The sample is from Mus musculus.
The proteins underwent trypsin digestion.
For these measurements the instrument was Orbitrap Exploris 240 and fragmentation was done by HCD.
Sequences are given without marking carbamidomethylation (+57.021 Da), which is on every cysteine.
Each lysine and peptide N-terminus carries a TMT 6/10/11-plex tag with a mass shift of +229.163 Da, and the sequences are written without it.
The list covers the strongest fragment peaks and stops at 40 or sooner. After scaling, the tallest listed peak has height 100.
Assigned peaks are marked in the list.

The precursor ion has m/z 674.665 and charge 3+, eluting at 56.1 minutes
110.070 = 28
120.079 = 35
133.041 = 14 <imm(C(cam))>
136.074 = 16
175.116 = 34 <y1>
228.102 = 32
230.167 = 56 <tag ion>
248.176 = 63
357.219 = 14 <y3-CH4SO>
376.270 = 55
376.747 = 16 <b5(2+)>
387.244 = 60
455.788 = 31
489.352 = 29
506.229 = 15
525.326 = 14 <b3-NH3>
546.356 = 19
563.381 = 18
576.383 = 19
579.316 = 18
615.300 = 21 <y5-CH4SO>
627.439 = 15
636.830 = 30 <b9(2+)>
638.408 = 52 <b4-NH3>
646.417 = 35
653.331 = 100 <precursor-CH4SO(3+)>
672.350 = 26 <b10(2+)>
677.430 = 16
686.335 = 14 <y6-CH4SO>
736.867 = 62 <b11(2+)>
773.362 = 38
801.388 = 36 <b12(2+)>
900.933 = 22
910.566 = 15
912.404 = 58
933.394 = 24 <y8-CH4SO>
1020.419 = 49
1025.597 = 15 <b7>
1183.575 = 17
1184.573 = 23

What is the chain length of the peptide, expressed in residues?
Residues: 15.

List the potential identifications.
1. VRGLPWSCSAEEVM[Oxidation]R, secure

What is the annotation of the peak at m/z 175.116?
At m/z 175.116: y1, corresponding to the last residue (R), charge 1+.

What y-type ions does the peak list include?
y1.

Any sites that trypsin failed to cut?
Number missed: 1, directly after R2.

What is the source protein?
Heterogeneous nuclear ribonucleoprotein H2 (Hnrnph2, P70333), residues 15 to 29.